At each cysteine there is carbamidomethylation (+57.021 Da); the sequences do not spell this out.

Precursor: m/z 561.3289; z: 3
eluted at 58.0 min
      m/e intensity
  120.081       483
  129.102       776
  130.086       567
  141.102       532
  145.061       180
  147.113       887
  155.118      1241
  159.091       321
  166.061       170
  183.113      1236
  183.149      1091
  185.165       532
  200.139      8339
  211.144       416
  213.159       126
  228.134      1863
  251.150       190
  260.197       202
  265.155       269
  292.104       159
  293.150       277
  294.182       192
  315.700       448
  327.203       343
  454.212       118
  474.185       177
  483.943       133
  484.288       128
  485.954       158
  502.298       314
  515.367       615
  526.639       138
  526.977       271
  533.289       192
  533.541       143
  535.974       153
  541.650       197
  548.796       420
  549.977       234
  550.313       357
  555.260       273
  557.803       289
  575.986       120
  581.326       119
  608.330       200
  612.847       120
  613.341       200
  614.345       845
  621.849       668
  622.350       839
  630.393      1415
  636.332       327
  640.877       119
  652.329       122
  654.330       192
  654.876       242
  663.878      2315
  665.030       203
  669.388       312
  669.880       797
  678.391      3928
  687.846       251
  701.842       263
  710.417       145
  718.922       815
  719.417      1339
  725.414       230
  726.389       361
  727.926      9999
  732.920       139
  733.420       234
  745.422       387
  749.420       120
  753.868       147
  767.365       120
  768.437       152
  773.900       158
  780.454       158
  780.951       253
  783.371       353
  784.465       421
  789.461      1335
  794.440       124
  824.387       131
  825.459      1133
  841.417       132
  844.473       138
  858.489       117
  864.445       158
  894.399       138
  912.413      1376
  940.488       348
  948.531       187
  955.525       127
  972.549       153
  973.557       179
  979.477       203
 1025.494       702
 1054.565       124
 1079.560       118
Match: NIVINRNIDDRVLK (very strong)
Mods: none
Chemical formula: C72H128N24O22
Calculated monoisotopic mass: 1680.9635 Da
Precursor error: +0.8 ppm
Matched intensity: 60%
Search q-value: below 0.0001
Source protein: Titin isoform X1 (LOC113495447, A0A7E5VNR1)
Location: 858-871
Neutral mass: 1680.965 Da
Annotation: 129.102 is y1-H2O | 130.086 is y1-NH3 | 147.113 is y1 | 185.165 is int IV-CO | 200.139 is a2 | 213.159 is int IV | 228.134 is b2 | 260.197 is y2 | 315.700 is y5^2+ | 327.203 is b3 | 484.288 is int DRVL | 515.367 is y4 | 612.847 is y10-H2O^2+ | 613.341 is y10-NH3^2+ | 621.849 is y10^2+ | 622.350 is y10^2+ M+1 | 630.393 is y5 | 669.388 is y11-H2O^2+ | 669.880 is y11-NH3^2+ | 678.391 is y11^2+ | 718.922 is y12-H2O^2+ | 719.417 is y12-NH3^2+ | 727.926 is y12^2+ | 745.422 is y6 | 768.437 is b13^2+ | 784.465 is y13^2+ | 955.525 is y8-NH3 | 972.549 is y8 | 973.557 is y8 M+1

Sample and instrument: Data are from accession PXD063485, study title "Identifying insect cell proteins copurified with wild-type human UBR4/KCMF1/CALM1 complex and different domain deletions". The sample material stems from Trichoplusia ni. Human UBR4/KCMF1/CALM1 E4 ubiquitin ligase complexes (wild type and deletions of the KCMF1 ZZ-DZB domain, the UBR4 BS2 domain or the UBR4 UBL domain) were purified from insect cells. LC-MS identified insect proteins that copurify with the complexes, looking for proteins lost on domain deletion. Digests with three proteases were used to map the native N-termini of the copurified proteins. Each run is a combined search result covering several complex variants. Sample details: strain: High Five cells; material: purified recombinant human UBR4/KCMF1/CALM1 complex with copurified insect proteins; extract: HisTrap affinity and size-exclusion purification. Digestion enzyme: trypsin. Recorded with HCD fragmentation (instrument: Orbitrap Exploris 480).